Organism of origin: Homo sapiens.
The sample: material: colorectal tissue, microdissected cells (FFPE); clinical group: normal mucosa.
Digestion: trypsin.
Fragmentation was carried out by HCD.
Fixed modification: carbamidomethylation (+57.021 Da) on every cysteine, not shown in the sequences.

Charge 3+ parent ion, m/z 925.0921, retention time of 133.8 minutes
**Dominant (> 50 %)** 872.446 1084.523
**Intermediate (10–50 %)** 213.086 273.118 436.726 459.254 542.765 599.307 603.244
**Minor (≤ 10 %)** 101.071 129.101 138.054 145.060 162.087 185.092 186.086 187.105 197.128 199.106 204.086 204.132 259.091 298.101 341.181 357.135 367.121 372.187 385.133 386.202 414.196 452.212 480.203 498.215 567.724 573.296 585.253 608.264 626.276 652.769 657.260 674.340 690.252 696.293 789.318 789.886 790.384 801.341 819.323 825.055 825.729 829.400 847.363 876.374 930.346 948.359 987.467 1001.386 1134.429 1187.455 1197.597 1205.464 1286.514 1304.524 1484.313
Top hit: EEGSLSDTEADAVSGQLPDPTTNPSAGK, 0.90
PTMs: none
Molecular formula: C113H181N31O50
Error: -1.0 ppm
Explained intensity: 83%
Backbone bonds with an ion: 14 of 27
Protein: Leucine-rich repeat-containing protein 47 (LRRC47, Q8N1G4)
Organism: Homo sapiens
Residues whose order the peaks leave open: G3-T8, A10-D11, S14-Q16, P20-T21, P24-A26, G27-K28
Annotated peaks: 101.071 = imm Q, 129.101 = y1-H2O, 145.060 = int(GS), 185.092 = int(PS), 186.086 = int(GQ), 187.105 = y2-NH3, 199.106 = int(PT), 204.132 = y2, 213.086 = int(PD), 259.091 = b2, 273.118 = int(SGQ), 298.101 = b3-H2O, 372.187 = int(VSGQ), 385.133 = b4-H2O, 386.202 = int(SGQL), 414.196 = int(PTTN), 436.726 = y9(2+), 459.254 = y5, 498.215 = b5-H2O, 542.765 = y11(2+), 573.296 = y6, 585.253 = b6-H2O, 599.307 = y12(2+), 626.276 = int(PDPTTN), 674.340 = y7, 819.323 = b8, 872.446 = y9, 930.346 = b9-H2O, 948.359 = b9, 987.467 = y10, 1001.386 = b10-H2O, 1084.523 = y11, 1134.429 = b11, 1187.455 = b12-H2O, 1197.597 = y12, 1205.464 = b12, 1286.514 = b13-H2O, 1304.524 = b13